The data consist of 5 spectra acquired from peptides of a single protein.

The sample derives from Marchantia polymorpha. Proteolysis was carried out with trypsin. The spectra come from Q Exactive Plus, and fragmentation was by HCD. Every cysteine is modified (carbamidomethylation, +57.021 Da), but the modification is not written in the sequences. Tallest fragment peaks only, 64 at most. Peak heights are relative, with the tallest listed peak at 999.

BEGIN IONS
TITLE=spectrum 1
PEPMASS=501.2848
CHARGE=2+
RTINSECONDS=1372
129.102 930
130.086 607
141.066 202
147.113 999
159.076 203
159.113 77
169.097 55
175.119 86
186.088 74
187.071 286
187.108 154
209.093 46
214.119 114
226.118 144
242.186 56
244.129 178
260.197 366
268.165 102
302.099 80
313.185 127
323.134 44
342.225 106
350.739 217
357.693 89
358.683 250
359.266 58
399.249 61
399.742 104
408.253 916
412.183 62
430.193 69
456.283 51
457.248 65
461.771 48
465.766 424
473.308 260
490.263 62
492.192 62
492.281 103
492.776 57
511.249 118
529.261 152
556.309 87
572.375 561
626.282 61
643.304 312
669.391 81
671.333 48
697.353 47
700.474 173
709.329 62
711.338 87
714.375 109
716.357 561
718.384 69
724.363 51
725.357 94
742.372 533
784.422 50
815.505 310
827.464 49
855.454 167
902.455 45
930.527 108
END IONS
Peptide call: ADDKVNVLK
Confidence in the match: confident, 99%
Annotation: 147.11 = y1, 260.20 = y2, 359.27 = y3, 473.31 = y4, 572.38 = y5, 700.47 = y6, 350.74 = y6^2+, 815.51 = y7, 408.25 = y7^2+, 930.53 = y8, 465.77 = y8^2+, 187.07 = b2, 302.10 = b3, 430.19 = b4, 529.26 = b5, 643.30 = b6, 742.37 = b7, 855.45 = b8, 129.10 = y1-H2O, 130.09 = y1-NH3, 242.19 = y2-H2O, 456.28 = y4-NH3, 342.23 = y6-NH3^2+, 399.25 = y7-H2O^2+, 399.74 = y7-NH3^2+, 457.25 = y8-NH3^2+, 412.18 = b4-H2O, 511.25 = b5-H2O, 626.28 = b6-NH3, 724.36 = b7-H2O, 159.08 = a2, 714.38 = a7, 827.46 = a8, 492.28 = parent-H2O^2+, 492.78 = parent-NH3^2+, 214.12 = internal VN, 244.13 = internal DK, 313.19 = internal VNV

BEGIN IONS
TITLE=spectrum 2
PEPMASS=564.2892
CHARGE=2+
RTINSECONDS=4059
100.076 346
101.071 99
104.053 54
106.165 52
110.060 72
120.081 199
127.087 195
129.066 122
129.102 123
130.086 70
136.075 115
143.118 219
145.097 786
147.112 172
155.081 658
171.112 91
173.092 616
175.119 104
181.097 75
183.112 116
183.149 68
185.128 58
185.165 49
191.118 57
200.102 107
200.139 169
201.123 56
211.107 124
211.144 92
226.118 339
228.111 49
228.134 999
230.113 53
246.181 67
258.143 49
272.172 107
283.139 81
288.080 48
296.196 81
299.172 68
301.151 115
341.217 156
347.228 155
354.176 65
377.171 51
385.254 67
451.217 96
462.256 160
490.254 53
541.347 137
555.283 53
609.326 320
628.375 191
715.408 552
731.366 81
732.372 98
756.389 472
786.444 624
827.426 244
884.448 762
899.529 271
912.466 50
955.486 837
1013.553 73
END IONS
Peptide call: ATAGAFFDTVK
Confidence in the match: confident, 99%
Annotation: 147.11 = y1, 246.18 = y2, 347.23 = y3, 462.26 = y4, 609.33 = y5, 756.39 = y6, 827.43 = y7, 884.45 = y8, 955.49 = y9, 173.09 = b2, 301.15 = b4, 129.10 = y1-H2O, 130.09 = y1-NH3, 155.08 = b2-H2O, 226.12 = b3-H2O, 283.14 = b4-H2O, 354.18 = b5-H2O, 145.10 = a2, 555.28 = parent-H2O^2+, 101.07 = internal AG-CO, 129.07 = internal AG, 183.11 = internal TV-H2O, 200.10 = internal AGA, 201.12 = internal TV, 230.11 = internal TAG, 120.08 = imm. F

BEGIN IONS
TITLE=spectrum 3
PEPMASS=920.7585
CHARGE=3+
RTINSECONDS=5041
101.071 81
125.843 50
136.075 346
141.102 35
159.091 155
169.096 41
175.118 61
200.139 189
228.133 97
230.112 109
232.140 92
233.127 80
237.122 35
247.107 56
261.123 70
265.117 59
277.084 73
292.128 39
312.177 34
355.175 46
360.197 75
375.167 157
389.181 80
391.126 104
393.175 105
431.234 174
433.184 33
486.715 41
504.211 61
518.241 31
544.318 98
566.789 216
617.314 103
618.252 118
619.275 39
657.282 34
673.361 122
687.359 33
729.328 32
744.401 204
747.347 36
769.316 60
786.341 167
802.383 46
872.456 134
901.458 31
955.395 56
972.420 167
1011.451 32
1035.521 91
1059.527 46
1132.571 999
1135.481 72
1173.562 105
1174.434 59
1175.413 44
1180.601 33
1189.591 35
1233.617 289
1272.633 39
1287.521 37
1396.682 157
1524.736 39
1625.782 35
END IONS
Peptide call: NIM[Oxidation]ENPAWYTQYTPYQAEIAQGR
Confidence in the match: confident, 99%
Annotation: 175.12 = y1, 232.14 = y2, 360.20 = y3, 431.23 = y4, 544.32 = y5, 673.36 = y6, 744.40 = y7, 872.46 = y8, 1035.52 = y9, 1132.57 = y10, 566.79 = y10^2+, 1233.62 = y11, 617.31 = y11^2+, 1396.68 = y12, 1524.74 = y13, 1625.78 = y14, 228.13 = b2, 375.17 = b3, 504.21 = b4, 618.25 = b5, 786.34 = b7, 972.42 = b8, 1135.48 = b9, 769.32 = b7-NH3, 955.40 = b8-NH3, 200.14 = a2, 141.10 = internal PA-CO, 169.10 = internal PA, 230.11 = internal TQ, 233.13 = internal PY-CO, 237.12 = internal YT-CO, 247.11 = internal YT-H2O, 261.12 = internal PY, 265.12 = internal YT, 277.08 = internal M[Oxidation]E, 292.13 = internal QY, 355.18 = internal PAW, 389.18 = internal PYQ, 391.13 = internal M[Oxidation]EN, 393.18 = internal YTQ, 518.24 = internal PAWY, 747.35 = internal PAWYTQ, 101.07 = imm. Q, 136.08 = imm. Y, 159.09 = imm. W

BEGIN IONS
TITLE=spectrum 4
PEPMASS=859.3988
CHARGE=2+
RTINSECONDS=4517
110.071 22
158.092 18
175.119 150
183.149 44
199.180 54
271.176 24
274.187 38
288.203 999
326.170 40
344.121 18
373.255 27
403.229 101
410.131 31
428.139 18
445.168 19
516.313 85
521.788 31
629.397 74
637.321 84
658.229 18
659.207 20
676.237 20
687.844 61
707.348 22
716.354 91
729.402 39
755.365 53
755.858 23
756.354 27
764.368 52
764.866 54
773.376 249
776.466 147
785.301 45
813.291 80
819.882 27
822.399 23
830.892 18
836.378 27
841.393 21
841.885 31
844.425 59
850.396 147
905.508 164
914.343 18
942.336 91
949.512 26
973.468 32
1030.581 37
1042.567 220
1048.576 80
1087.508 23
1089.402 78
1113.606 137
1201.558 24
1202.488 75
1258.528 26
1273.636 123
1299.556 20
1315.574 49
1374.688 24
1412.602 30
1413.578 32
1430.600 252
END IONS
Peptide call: GDNGTCAHEFIIDLR
Confidence in the match: confident, 99%
Annotation: 175.12 = y1, 288.20 = y2, 403.23 = y3, 516.31 = y4, 629.40 = y5, 776.47 = y6, 905.51 = y7, 1042.57 = y8, 521.79 = y8^2+, 1113.61 = y9, 1273.64 = y10, 637.32 = y10^2+, 1374.69 = y11, 687.84 = y11^2+, 716.35 = y12^2+, 773.38 = y13^2+, 830.89 = y14^2+, 344.12 = b4, 445.17 = b5, 676.24 = b7, 813.29 = b8, 942.34 = b9, 1089.40 = b10, 1202.49 = b11, 1315.57 = b12, 1430.60 = b13, 158.09 = y1-NH3, 271.18 = y2-NH3, 707.35 = y12-H2O^2+, 764.37 = y13-H2O^2+, 764.87 = y13-NH3^2+, 428.14 = b5-NH3, 658.23 = b7-H2O, 659.21 = b7-NH3, 1413.58 = b13-NH3, 785.30 = a8, 914.34 = a9, 850.40 = parent-H2O^2+, 110.07 = imm. H

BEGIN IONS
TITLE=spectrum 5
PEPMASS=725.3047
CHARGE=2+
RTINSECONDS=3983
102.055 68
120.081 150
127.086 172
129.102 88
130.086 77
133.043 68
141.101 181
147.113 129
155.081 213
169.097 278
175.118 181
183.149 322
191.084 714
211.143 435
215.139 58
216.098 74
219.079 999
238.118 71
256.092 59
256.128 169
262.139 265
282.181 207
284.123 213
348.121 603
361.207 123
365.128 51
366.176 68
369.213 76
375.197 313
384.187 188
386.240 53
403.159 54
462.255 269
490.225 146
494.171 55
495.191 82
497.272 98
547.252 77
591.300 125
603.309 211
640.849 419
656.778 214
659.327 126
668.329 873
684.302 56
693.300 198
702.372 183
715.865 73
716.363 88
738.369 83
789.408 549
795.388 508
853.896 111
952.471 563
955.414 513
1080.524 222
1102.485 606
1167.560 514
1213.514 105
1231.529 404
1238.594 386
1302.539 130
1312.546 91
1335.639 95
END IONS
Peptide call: M[Oxidation]AEFCGFETVDK
Confidence in the match: confident, 99%
Annotation: 147.11 = y1, 262.14 = y2, 361.21 = y3, 462.26 = y4, 591.30 = y5, 738.37 = y6, 795.39 = y7, 955.41 = y8, 1102.49 = y9, 1231.53 = y10, 219.08 = b2, 348.12 = b3, 495.19 = b4, 129.10 = y1-H2O, 130.09 = y1-NH3, 1213.51 = y10-H2O, 155.08 = b2-CH4SO, 284.12 = b3-CH4SO, 191.08 = a2, 693.30 = parent-CH4SO^2+, 365.13 = internal FCG, 494.17 = internal EFCG, 102.06 = imm. E, 120.08 = imm. F, 133.04 = imm. C(cam)
Probable second peptide in the scan: LPASQYSVLDAER, 2+, precursor 724.87. Ions: 175.12 = y1, 211.14 = b2, 282.18 = b3, 369.21 = b4, 375.20 = y3, 490.23 = y4, 497.27 = b5, 603.31 = y5, 702.37 = y6, 789.41 = y7, 952.47 = y8, 1080.52 = y9, 1167.56 = y10, 1238.59 = y11

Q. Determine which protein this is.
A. Glycine cleavage system P protein (AXG93_1062s1130, A0A176W5Y8).

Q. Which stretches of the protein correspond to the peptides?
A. MAEFCGFETVDK (98-109), NIMENPAWYTQYTPYQAEIAQGR (172-194), ATAGAFFDTVK (454-464), GDNGTCAHEFIIDLR (883-897), ADDKVNVLK (967-975).

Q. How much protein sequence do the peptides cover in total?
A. Coverage 7% (70/1043 residues).